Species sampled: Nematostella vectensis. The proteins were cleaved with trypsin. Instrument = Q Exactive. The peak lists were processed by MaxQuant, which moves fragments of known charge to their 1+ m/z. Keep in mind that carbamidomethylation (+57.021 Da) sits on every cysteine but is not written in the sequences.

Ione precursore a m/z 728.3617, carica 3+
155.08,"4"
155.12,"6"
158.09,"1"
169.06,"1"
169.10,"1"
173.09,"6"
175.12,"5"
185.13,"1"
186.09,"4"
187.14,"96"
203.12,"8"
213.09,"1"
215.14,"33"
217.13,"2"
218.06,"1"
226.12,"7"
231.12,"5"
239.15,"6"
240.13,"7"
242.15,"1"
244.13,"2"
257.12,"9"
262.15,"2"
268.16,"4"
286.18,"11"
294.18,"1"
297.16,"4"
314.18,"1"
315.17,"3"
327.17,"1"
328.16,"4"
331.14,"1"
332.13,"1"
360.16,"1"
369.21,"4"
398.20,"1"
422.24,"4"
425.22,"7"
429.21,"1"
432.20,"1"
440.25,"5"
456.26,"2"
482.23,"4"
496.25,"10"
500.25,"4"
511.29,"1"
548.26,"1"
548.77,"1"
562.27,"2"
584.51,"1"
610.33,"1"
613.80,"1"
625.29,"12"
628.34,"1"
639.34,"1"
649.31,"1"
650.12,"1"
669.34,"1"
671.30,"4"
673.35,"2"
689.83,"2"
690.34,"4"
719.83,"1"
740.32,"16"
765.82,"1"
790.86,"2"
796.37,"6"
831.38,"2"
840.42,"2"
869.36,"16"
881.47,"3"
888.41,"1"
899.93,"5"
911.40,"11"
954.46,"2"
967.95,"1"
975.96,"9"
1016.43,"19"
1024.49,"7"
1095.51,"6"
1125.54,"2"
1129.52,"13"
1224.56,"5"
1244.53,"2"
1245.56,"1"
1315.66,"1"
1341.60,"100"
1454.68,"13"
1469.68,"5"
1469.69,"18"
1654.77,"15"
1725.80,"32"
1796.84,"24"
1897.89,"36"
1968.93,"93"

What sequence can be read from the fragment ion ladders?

In neutral form, the 3+ precursor at m/z 728.3617 has a mass of 2182.063 Da.

y series from the C-terminal end, starting value H2O + H+ (19.018):
y1 175.12: +156.10 = R
y2 262.15: +87.03 = S
y3 425.22: +163.07 = Y
y4 496.25: +71.03 = A
y5 625.29: +129.04 = E
y6 740.32: +115.03 = D
y7 869.36: +129.04 = E
y8 1016.43: +147.07 = F
y9 1129.52: +113.09 = L/I
y10 1244.53: +115.01 = D
y11 1341.60: +97.07 = P
y12 1469.69: +128.09 = K
y14 1654.77: +185.08 = a gap consistent with A + N, or G + Q
y15 1725.80: +71.03 = A
y16 1796.84: +71.04 = A
y17 1897.89: +101.05 = T
y18 1968.93: +71.04 = A
Going from the last y ion to the whole peptide (MH+): 214.14 = a gap consistent with L/I + T

Beginning at a proton (1.007), read the b ions from the N-terminus:
b2 215.14: +214.13 = a gap consistent with L/I + T
b3 286.18: +71.04 = A

Putting the steps together: {214.13}ATAA{185.08}KPDLFEDEAYSR. This is not a full sequence. Mass does not tell L from I, so L stands for either.

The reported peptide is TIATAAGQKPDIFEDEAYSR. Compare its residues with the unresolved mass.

214.13 Da is TI, whose residues add up to 214.132.
185.08 Da is GQ, whose residues add up to 185.080.
Peptide mass: 2182.054 Da (calculated).

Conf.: secure
Fragment ions: y1 at 175.12, y2 at 262.15, y3 at 425.22, y4 at 496.25, y5 at 625.29, y6 at 740.32, y7 at 869.36, y8 at 1016.43, y9 at 1129.52, y10 at 1244.53, y11 at 1341.60, y11^2 at 671.30, y12 at 1469.69, y14 at 1654.77, y15 at 1725.80, y16 at 1796.84, y17 at 1897.89, y18 at 1968.93, b2 at 215.14, b3 at 286.18, y1-17 at 158.09, y13-17^2 at 790.86, y18-18^2 at 975.96, b3-18 at 268.16, b4-18 at 369.21, b5-18 at 440.25, b6-18 at 511.29, a2 at 187.14, int. AT-18 at 155.08, int. AT at 173.09, int. IA at 185.13, int. GQ at 186.09, int. PD at 213.09, int. ATA-18 at 226.12, int. ATA at 244.13, int. AGQ at 257.12, int. GQK at 314.18, int. ATAA at 315.17, int. AAGQ at 328.16